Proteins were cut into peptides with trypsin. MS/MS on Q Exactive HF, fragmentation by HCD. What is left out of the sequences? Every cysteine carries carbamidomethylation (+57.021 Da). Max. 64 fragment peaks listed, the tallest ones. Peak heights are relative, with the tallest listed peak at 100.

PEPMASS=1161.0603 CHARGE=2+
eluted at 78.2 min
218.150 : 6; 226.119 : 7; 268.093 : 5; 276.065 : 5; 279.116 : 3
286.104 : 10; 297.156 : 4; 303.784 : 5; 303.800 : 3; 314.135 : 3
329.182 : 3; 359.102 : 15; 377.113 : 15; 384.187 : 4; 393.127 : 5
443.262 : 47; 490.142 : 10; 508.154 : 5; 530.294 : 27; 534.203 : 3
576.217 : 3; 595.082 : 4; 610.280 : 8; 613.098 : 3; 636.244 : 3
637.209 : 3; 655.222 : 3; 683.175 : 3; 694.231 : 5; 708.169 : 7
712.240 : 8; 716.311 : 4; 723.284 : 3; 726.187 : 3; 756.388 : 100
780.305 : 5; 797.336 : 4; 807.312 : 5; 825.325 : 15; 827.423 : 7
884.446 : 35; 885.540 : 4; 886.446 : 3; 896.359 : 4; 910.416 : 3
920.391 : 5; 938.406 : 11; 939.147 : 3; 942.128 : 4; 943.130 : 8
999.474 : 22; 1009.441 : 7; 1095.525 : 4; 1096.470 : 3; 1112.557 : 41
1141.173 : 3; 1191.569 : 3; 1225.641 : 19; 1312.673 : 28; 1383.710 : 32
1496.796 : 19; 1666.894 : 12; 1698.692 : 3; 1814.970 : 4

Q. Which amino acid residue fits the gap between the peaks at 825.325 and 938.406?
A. Gap 113.081: leucine or isoleucine (L/I), residue mass 113.084.

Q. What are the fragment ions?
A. [(218.150, "y2"), (443.262, "y4"), (530.294, "y5"), (756.388, "y7"), (827.423, "y8"), (884.446, "y9"), (999.474, "y10"), (1112.557, "y11"), (1225.641, "y12"), (1312.673, "y13"), (1383.710, "y14"), (1496.796, "y15"), (1666.894, "y17"), (276.065, "b2"), (377.113, "b3"), (508.154, "b4"), (655.222, "b5"), (712.240, "b6"), (825.325, "b7"), (938.406, "b8"), (1009.441, "b9"), (1096.470, "b10"), (329.182, "y3-17"), (1095.525, "y11-17"), (359.102, "b3-18"), (490.142, "b4-18"), (637.209, "b5-18"), (694.231, "b6-18"), (807.312, "b7-18"), (920.391, "b8-18"), (797.336, "a7"), (910.416, "a8"), (226.119, "internal PQ"), (279.116, "internal MF"), (297.156, "internal PQA"), (314.135, "internal PES"), (384.187, "internal SPQA"), (393.127, "internal CTM"), (610.280, "internal PESPQA")]

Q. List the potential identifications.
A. DCTMFGLLASIIDGAPESPQAK
Posterior probability: 99%

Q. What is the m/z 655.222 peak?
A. m/z 655.222 corresponds to b5, i.e. the first 5 residues (DCTMF), charge 1+.

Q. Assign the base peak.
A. Ion: y7. m/z: 756.388. Corresponds to the last 7 residues (PESPQAK), charge 1+.

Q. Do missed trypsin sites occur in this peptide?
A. No site was missed.

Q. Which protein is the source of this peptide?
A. Failed axon connections homolog (LOC116292858, A0A6P8HM51, Actinia tenebrosa), residues 250 to 271.